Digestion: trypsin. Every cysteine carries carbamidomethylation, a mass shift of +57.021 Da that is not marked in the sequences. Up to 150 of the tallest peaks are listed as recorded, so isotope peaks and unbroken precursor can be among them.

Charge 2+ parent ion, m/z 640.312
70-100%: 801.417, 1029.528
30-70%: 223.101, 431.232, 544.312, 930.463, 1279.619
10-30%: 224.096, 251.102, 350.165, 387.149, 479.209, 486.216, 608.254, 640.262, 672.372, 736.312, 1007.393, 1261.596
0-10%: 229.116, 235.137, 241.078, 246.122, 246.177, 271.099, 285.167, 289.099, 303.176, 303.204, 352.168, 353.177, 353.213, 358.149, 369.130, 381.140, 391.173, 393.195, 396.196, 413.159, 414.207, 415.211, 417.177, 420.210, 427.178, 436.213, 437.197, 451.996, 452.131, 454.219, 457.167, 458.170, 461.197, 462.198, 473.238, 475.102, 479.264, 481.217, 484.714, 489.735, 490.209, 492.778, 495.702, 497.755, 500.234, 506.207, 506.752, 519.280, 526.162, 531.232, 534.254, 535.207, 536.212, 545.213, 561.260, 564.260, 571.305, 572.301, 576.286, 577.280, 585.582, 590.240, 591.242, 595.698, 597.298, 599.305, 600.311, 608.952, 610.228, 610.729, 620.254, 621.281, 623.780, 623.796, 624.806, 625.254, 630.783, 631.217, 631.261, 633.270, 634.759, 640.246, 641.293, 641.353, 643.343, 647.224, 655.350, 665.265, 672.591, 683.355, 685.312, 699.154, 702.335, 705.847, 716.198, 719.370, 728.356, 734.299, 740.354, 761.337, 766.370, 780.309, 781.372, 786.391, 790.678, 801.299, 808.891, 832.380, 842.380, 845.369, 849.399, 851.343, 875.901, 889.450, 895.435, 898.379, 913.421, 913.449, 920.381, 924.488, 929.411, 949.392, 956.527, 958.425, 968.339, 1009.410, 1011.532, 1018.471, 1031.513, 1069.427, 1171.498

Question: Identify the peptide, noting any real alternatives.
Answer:
1. SYVEEQLQAGR: 99%

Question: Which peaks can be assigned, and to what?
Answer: int(VE) (229.116), b(2) (251.102), y(3)-18 (285.167), y(3) (303.176), b(3) (350.165), int(EEQ) (387.149), y(4)-17 (414.207), y(4) (431.232), b(4)-18 (461.197), b(4) (479.209), int(VEEQ) (486.216), int(EEQL) (500.234), y(9)-17^2+ (506.752), y(5) (544.312), b(5)-18 (590.240), b(5) (608.254), y(6)-17 (655.350), y(6) (672.372), b(6) (736.312), y(7) (801.417), b(7)-17 (832.380), b(7) (849.399), y(8)-17 (913.449), y(8) (930.463), y(9)-18 (1011.532), y(9) (1029.528), prec (1279.619)